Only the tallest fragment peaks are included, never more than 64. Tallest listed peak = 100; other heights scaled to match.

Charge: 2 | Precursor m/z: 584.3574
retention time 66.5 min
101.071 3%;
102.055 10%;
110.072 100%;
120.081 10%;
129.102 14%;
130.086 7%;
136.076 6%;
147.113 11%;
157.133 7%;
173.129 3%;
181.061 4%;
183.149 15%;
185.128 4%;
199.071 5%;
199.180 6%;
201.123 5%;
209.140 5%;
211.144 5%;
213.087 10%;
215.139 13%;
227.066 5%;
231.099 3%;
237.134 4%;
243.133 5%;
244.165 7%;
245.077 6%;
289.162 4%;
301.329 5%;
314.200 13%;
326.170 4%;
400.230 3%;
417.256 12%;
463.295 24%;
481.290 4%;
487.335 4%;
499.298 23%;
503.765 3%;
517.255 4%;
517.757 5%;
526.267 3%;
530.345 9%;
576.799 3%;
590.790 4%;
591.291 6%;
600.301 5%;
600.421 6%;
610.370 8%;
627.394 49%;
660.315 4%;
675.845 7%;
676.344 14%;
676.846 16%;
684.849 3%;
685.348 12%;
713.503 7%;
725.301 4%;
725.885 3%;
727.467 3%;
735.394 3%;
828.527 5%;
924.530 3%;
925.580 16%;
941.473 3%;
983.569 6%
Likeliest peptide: LEPDILLRAK
Chance of being right: 99%
PTMs: none
Molecular formula: C53H94N14O15
Error: -1.8 ppm
Bond coverage: 6 of 9
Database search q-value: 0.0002
Order not fixed by the main ion series: L1-E2, L7-A9
Ions assigned: 463.295 (y8++), 925.580 (y8), 129.102 (y1-H2O), 215.139 (a2), 147.113 (y1), 102.055 (imm(E)), 130.086 (y1-NH3), 713.503 (y6), 600.421 (y5), 243.133 (b2), 201.123 (y2-NH3), 828.527 (y7), 487.335 (y4)

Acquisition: The origin of the sample is Mus musculus. Experimental condition: strain: C57BL/10J; extract: SDS lysate, MED FASP LysC and trypsin digest. Protease used: trypsin. Acquired on Q Exactive HF with HCD.